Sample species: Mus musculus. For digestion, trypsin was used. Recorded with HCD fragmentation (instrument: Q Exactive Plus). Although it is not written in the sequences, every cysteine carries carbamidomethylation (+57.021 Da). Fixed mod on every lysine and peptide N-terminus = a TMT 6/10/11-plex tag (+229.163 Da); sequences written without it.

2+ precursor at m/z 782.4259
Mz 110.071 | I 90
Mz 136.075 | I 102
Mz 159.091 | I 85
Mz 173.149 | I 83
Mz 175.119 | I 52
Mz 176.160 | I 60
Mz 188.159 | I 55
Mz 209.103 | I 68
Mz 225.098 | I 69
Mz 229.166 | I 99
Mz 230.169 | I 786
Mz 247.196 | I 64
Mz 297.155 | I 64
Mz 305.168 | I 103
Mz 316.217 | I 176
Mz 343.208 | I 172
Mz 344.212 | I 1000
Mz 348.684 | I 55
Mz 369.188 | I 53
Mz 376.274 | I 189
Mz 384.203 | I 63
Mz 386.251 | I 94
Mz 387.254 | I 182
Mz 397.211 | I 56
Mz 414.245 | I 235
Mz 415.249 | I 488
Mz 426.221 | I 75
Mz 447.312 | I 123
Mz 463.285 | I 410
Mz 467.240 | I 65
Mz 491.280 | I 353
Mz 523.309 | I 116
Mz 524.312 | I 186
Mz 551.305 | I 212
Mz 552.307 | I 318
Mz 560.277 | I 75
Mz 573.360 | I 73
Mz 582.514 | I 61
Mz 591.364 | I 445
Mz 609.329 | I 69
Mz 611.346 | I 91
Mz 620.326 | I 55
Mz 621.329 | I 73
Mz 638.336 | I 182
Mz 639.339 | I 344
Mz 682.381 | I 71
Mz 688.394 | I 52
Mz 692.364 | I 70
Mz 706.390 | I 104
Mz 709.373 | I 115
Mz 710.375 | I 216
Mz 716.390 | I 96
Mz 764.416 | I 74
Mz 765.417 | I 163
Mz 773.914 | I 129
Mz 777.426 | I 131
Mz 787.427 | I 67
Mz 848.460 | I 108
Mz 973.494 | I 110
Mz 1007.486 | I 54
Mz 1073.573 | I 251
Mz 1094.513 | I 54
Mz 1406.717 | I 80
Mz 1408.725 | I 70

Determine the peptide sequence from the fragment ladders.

Precursor m/z 782.4259 at 2+ works out to 1562.837 Da neutral mass.

y ions read from the C-terminal end; the starting point is water plus a proton (19.018):
y1 376.274: +357.256 = K(+229.16)
y2 447.312: +71.038 = A
y4 591.364: +144.052 = a gap (could be G + S, in either order)
y5 706.390: +115.026 = a gap consistent with D
y6 777.426: +71.036 = A
y7 848.460: +71.034 = A
y9 1073.573: +225.113 = a gap (could be P + Q, in either order)
Subtracting the last y ion from MH+: 490.27 = a gap (could be F + N, after taking off the terminal +229.16, in either order)

The b series is read from the N-terminus and starts from a proton (1.007):
b1 344.212: +343.205 = N with the terminal +229.16
b2 491.280: +147.068 = F
b4 716.390: +225.110 = a gap (could be P + Q, in either order)
b5 787.427: +71.037 = A
b ion 973.494: +186.067 = a gap (could be W, or A + D, or E + G, in either order)

What the steps support is NF{225.110}AA{115.026}{144.052}AK; they leave the rest open.

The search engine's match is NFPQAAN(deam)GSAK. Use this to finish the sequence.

225.110 Da is PQ, whose residues add up to 225.111.
115.026 Da is N(deam), whose residues add up to 115.027.
144.052 Da is GS, whose residues add up to 144.053.
Peptide mass: 1562.846 Da (calculated).

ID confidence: 99%
What each peak is: 344.21 is b1 | 230.17 is cleaved tag | 591.36 is y4 | 463.29 is a2 | 491.28 is b2 | 1073.57 is y9 | 376.27 is y1 | 316.22 is a1 | 777.43 is y6 | 773.91 is parent-NH3 2+ | 447.31 is y2 | 973.49 is b7 | 848.46 is y7 | 706.39 is y5 | 716.39 is b4 | 787.43 is b5 | 297.16 is internal-PQA | 688.39 is a4